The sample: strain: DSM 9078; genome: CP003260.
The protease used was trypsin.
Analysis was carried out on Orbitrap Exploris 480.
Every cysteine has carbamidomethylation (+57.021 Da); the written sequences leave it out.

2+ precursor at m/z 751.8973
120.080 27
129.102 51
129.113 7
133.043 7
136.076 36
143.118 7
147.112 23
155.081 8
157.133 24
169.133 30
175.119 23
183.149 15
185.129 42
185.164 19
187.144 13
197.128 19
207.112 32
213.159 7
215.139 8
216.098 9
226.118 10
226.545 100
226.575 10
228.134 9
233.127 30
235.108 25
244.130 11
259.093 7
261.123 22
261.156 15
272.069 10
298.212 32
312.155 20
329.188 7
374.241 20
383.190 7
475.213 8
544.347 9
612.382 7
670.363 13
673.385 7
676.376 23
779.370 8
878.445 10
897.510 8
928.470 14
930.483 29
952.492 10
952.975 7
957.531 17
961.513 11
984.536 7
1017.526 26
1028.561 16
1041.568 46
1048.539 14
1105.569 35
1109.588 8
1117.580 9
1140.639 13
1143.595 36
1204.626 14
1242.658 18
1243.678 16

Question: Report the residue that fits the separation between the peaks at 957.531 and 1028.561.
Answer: The distance between the peaks is 71.030, which fits the residue mass of alanine (A), 71.037.

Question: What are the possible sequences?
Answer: YPVDAGNLEGILNK
Confidence in the match: 0.99
Lower-ranked matches: -

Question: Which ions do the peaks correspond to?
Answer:
y1-H2O: 129.10
Imm-Y: 136.08
y1: 147.11
a2: 233.13
y2-NH3: 244.13
b2: 261.12
y2: 261.16
int. PVD: 312.16
y3: 374.24
int. PVDA: 383.19
b4: 475.21
y5: 544.35
y13++: 670.36
y6: 673.39
y9: 957.53
y10: 1028.56
y11: 1143.60
b12: 1242.66